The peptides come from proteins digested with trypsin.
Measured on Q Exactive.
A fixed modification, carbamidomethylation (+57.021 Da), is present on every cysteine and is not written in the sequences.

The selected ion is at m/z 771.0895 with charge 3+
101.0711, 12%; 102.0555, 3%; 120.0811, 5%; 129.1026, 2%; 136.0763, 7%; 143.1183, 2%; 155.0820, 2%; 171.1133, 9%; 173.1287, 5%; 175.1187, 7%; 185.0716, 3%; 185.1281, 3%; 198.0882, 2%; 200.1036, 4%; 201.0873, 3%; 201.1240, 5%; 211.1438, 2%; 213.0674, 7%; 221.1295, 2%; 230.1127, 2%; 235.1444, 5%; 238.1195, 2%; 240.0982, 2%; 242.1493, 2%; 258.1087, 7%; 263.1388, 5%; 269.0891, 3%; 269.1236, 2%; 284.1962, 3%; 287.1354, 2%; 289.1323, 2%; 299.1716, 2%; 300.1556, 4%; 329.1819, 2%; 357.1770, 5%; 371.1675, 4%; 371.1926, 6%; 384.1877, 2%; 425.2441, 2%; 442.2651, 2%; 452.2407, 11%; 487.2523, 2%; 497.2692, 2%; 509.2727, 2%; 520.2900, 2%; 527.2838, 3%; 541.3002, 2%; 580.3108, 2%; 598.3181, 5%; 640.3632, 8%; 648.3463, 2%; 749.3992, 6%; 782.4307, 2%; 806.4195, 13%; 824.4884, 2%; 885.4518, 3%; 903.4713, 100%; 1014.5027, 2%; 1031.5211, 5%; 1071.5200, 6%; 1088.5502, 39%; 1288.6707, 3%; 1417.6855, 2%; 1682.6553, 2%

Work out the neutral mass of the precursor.
First m/z − 1.00728, then × 3: 2310.247 Da.

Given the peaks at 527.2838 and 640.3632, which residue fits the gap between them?
The two peaks differ by 113.0794; this matches leucine or isoleucine (L/I), residue mass 113.0841.

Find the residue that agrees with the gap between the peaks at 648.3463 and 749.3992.
For a gap of 101.0529, the match is threonine (T), with residue mass 101.0477.

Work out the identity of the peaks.
y1 +R: 175.1187
y4 +LTM: 520.2900
y5 +Q: 648.3463
y6 +T: 749.3992
y7 +G: 806.4195
y8 +P: 903.4713
y8(2+): 452.2407
y9 +Q: 1031.5211
y10 +G: 1088.5502
y12 +SI: 1288.6707
b2 +IG: 171.1133
b3 +E: 300.1556
b4 +A: 371.1926
b6 +VG: 527.2838
b7 +I: 640.3632
b9 +IA: 824.4884
y2-NH3: 289.1323
y8-H2O: 885.4518
y9-NH3: 1014.5027
y10-NH3: 1071.5200
b6-H2O: 509.2727
a2: 143.1183
int(PG): 155.0820
int(SI-CO): 173.1287
int(IA): 185.1281
int(AQ): 200.1036
int(EA): 201.0873
int(SI): 201.1240
int(TQ): 230.1127
int(GEA-H2O): 240.0982
int(QL): 242.1493
int(GEA): 258.1087
int(AQS-H2O): 269.1236
int(GII): 284.1962
int(AQS): 287.1354
int(IGQ): 299.1716
int(QSI): 329.1819
int(GEAV): 357.1770
int(QPGT): 384.1877
int(PGTQL): 497.2692
int(PGTQLT): 598.3181
Q immonium: 101.0711
E immonium: 102.0555

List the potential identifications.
{"IGEAVGIIAAQSIGQPGTQLTMR": "99%"}

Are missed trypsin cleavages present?
Zero missed sites.

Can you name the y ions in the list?
y1, y4, y5, y6, y7, y8, y9, y10 and y12.